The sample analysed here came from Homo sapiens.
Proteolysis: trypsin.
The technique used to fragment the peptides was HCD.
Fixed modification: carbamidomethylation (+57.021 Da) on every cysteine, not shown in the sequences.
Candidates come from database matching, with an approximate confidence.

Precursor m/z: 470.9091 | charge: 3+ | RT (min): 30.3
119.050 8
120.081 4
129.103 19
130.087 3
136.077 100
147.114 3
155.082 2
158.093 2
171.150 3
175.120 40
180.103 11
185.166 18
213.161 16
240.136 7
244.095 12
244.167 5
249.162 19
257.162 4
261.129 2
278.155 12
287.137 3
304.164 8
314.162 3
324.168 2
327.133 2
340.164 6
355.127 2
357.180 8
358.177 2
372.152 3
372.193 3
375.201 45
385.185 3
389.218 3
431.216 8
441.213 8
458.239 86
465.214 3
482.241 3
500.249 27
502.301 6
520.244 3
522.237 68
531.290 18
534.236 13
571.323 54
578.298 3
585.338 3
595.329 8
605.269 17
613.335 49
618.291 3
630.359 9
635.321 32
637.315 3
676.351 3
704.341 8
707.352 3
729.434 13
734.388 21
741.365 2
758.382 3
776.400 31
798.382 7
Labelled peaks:
175.120,y1 +R
304.164,y2 +E
375.201,y3 +A
522.237,y4 +M[+15.9949]
635.321,y5 +L
798.382,y6 +Y
257.162,b2 +KQ
372.193,b3 +D
500.249,b5 +GA
613.335,b6 +L
776.400,b7 +Y
158.093,y1-17
287.137,y2-17
358.177,y3-17
458.239,y4-64
571.323,y5-64
618.291,y5-17
734.388,y6-64
240.136,b2-17
120.081,b2-18(2+)
482.241,b5-18
595.329,b6-18
758.382,b7-18
585.338,a6
244.095,internal-QD
261.129,internal-LM[+15.9949]
357.180,internal-DGAL
372.152,internal-QDGA
136.077,immonium Y
Potential peptides:
1. KQDGALYLM[+15.9949]AER - 0.99
Chemical formula: C60H99N17O20S
Precursor error: +5.8 ppm
Backbone bonds with an ion: 9 of 11
From protein: General transcription factor IIH subunit 1 (GTF2H1, P32780)
Species: Homo sapiens
Neutral mass: 1409.705 Da
Residues the ladder does not order: K1-Q2, G4-A5